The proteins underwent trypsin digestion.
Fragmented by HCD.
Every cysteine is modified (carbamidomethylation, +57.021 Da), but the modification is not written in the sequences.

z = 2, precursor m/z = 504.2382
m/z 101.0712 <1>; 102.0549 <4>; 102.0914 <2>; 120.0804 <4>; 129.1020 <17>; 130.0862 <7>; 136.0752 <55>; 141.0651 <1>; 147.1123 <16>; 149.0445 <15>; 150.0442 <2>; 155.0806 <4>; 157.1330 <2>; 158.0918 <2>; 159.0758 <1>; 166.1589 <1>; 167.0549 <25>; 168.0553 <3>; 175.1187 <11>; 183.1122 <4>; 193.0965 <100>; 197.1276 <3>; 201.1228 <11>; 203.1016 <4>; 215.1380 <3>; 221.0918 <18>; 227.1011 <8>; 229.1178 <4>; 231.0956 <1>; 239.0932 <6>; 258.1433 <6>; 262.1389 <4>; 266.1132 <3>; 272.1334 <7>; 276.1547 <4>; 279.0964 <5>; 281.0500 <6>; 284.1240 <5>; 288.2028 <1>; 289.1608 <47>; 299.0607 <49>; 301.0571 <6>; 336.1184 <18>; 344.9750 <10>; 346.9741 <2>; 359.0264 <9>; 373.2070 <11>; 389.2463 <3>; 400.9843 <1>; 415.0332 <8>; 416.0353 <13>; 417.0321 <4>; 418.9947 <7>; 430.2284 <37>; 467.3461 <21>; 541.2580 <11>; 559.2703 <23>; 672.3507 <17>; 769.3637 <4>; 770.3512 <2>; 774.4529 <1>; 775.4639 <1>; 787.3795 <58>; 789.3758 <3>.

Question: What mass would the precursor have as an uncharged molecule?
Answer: Using (m/z − 1.00728) × 2, the mass is 1006.462 Da.

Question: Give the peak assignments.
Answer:
m/z 147.1123: y1 +K
m/z 276.1547: y2 +E
m/z 373.2070: y3 +P
m/z 430.2284: y4 +G
m/z 559.2703: y5 +E
m/z 672.3507: y6 +I
m/z 787.3795: y7 +D
m/z 221.0918: b2 +GY
m/z 336.1184: b3 +D
m/z 129.1020: y1-H2O
m/z 130.0862: y1-NH3
m/z 258.1433: y2-H2O
m/z 541.2580: y5-H2O
m/z 769.3637: y7-H2O
m/z 770.3512: y7-NH3
m/z 193.0965: a2
m/z 155.0806: int(GP)
m/z 201.1228: int(DI-CO)
m/z 227.1011: int(PE)
m/z 229.1178: int(DI)
m/z 266.1132: int(EGP-H2O)
m/z 279.0964: int(YD)
m/z 284.1240: int(EGP)
m/z 102.0549: imm E
m/z 136.0752: imm Y

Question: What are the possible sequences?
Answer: GYDIEGPEK
Confidence: 99%

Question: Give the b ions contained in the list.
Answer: b2 and b3.

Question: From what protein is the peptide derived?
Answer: Cilia- and flagella-associated protein 95 (CFAP95, Q5VTT2), residues 61 to 69.